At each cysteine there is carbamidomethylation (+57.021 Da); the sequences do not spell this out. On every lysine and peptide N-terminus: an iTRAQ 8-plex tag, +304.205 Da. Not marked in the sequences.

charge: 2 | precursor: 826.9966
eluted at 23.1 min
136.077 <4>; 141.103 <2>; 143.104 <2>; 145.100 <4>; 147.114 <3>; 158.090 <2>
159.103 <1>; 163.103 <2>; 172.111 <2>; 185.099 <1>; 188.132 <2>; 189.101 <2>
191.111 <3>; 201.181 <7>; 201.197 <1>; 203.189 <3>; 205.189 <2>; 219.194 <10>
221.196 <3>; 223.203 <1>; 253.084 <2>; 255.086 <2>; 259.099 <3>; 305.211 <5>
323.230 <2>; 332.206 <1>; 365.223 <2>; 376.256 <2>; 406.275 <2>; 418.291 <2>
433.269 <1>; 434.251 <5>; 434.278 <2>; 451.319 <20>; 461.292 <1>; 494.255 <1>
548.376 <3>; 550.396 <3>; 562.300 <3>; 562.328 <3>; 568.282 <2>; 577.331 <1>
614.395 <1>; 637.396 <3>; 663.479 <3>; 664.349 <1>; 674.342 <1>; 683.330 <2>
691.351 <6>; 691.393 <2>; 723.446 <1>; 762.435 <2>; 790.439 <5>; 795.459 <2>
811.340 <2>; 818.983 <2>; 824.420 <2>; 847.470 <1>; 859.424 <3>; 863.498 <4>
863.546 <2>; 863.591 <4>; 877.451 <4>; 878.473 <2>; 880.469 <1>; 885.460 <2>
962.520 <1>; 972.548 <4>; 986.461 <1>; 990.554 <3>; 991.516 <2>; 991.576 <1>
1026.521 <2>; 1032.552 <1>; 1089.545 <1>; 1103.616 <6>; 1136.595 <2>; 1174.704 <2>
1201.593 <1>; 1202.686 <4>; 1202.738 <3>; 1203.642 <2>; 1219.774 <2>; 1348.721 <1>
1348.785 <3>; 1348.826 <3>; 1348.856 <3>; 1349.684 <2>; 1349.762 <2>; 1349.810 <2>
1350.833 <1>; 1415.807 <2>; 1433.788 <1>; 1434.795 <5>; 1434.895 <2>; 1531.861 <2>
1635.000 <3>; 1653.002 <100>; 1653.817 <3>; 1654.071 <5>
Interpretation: EQEVSLLVK (prob. 0.99)
Modifications: only the fixed ones | Molecular formula: C60[13C]14H129N17[15N]2O22 | Mass error: -11.1 ppm | Intensity explained: 49% | Measured neutral mass: 1651.979 Da
Fragment annotation: y1 = 451.32, y2 = 550.40, y3 = 663.48, y5 = 863.59, y8 = 1219.77, b1 = 434.25, b3 = 691.35, b4 = 790.44, b5 = 877.45, b6 = 990.55, b7 = 1103.62, b8 = 1202.69, y8-NH3 = 1202.74, b3-NH3 = 674.34, b6-H2O = 972.55, a4 = 762.44, a8 = 1174.70, prec = 1653.00

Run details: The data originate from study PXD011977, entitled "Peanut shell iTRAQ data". Sample organism: Arachis hypogaea. Sample conditions: run type: fraction series; material: shell; extract: high-pH reversed-phase peptide fraction; itraq channels: mixed treatment conditions. Protease used: trypsin. Run on TripleTOF 5600.